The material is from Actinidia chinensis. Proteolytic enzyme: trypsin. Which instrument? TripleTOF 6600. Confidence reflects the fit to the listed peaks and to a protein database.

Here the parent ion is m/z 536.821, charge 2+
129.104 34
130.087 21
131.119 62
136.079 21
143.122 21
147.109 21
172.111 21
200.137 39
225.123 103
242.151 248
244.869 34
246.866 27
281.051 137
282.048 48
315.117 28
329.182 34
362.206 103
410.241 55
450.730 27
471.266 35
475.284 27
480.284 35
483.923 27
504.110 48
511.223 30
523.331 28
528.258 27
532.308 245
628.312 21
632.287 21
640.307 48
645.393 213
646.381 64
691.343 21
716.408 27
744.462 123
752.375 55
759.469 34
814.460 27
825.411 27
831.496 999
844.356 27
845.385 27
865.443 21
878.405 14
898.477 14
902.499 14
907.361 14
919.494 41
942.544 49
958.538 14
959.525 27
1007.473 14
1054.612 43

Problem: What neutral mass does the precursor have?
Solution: With 1.00728 as the proton mass, (m/z − 1.00728) × 2 = 1071.627 Da.

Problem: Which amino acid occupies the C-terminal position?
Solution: K = lysine.

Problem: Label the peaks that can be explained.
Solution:
y(3) 362.206
y(4) 475.284
y(5) 532.308
y(6) 645.393
y(7) 744.462
y(8) 831.496
y(9) 2+ 480.284
b(2) 242.151
b(3) 329.182
y(1)-H2O 129.104
y(1)-NH3 130.087
y(8)-NH3 814.460
y(9)-NH3 942.544
y(9)-H2O 2+ 471.266
b(2)-NH3 225.123
b(4)-H2O 410.241
b(5)-H2O 523.331

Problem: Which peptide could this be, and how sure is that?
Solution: LQSVLGLSQK
ID confidence: 0.99

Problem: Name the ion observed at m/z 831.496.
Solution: Peak at m/z 831.496, assigned y(8): the last 8 residues (SVLGLSQK), charge 1+.